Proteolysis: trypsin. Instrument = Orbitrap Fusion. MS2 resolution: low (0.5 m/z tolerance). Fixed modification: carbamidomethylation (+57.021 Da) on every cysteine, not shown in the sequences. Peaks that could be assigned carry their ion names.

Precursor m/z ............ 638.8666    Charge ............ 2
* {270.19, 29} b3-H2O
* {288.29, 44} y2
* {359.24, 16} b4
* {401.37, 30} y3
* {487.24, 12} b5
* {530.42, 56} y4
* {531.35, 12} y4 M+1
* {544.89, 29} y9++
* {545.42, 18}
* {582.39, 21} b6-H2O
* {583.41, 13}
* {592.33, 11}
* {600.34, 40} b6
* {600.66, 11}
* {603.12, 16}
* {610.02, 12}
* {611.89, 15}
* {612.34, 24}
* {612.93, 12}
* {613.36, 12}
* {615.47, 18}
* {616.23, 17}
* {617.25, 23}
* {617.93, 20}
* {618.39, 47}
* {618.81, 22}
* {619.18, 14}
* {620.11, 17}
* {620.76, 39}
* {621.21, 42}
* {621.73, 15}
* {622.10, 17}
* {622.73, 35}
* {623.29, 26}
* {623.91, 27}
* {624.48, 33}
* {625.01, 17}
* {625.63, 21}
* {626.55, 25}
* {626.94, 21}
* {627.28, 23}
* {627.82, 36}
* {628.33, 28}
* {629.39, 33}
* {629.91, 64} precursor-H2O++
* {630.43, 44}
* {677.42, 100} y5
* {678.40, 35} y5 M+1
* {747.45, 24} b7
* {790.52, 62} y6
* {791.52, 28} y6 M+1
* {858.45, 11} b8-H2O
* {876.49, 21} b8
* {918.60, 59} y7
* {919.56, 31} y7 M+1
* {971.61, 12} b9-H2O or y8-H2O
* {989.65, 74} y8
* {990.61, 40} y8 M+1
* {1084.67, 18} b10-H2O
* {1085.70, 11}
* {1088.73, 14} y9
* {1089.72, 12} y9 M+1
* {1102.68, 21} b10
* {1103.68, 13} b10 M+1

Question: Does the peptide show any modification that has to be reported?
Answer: No, none to report.

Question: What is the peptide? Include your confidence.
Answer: STVAQLFEILR
Chance of being right: 99%

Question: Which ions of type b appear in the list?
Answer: b4, b5, b6, b7, b8 and b10.